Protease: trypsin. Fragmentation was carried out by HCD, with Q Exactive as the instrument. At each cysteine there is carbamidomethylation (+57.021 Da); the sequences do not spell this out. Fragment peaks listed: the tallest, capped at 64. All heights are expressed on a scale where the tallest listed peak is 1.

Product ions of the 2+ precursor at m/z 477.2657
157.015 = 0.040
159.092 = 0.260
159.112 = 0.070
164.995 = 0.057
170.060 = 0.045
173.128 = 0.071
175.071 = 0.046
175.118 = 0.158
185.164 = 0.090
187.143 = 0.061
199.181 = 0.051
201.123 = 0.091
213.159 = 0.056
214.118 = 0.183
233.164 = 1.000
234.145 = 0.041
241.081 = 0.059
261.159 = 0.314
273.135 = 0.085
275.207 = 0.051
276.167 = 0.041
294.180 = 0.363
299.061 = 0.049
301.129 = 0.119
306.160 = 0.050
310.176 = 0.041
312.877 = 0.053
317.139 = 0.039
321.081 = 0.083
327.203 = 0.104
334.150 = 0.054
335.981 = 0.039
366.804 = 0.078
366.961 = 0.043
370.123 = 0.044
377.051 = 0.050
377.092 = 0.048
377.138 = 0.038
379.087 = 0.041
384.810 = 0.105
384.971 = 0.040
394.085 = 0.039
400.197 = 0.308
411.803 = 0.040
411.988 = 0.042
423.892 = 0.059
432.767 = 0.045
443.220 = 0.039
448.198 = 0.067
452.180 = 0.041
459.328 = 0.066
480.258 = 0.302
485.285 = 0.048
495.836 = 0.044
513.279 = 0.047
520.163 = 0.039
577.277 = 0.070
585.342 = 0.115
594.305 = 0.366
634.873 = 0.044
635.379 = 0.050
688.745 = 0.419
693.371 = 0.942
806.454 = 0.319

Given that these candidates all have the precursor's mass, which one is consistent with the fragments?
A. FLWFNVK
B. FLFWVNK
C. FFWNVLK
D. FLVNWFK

D
b and y ions matched to peaks: 4 for A, 4 for B, 1 for C and 6 for D.

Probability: 98%
Explained peaks: 294.180 (y_2 +FK); 480.258 (y_3 +W); 594.305 (y_4 +N); 693.371 (y_5 +V); 806.454 (y_6 +L); 261.159 (b_2 +FL); 577.277 (y_4-NH3); 233.164 (a_2); 185.164 (internal LV-CO); 213.159 (internal LV); 214.118 (internal VN); 273.135 (internal NW-CO); 301.129 (internal NW); 327.203 (internal LVN); 400.197 (internal VNW); 448.198 (internal NWF); 513.279 (internal LVNW); 159.092 (immonium W)